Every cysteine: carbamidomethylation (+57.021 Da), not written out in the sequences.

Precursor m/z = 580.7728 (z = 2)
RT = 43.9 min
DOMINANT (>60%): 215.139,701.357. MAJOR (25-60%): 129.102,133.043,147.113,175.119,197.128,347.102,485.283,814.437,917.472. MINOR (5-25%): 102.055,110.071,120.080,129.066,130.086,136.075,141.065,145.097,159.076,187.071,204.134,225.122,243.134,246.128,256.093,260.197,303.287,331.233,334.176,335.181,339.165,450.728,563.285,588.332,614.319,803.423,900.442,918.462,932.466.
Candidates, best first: {"ADCISEPVNR": 0.99}
Calculated mass: 1159.5292 Da; Backbone bonds with an ion: 6 of 9; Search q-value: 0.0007; Source protein: Glycerol-3-phosphate dehydrogenase, mitochondrial (GPD2, P43304); Protein's organism: Homo sapiens; Measured neutral mass: 1159.531 Da; Termini: one end was not made by the enzyme; Residues the ladder does not order: A1-D2, P7-N9
Peak identities: {"y6": 701.357, "y4": 485.283, "imm(C(cam))": 133.043, "b3": 347.102, "y1": 175.119, "y7": 814.437, "y5": 614.319, "imm(E)": 102.055, "a2": 159.076, "b2": 187.071}

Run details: In terms of species, the sample is from Homo sapiens. Conditions of this sample: material: brain tissue; clinical group: control. The peptides come from proteins digested with trypsin. The mass spectrometer used was Q Exactive HF, with HCD as the fragmentation method.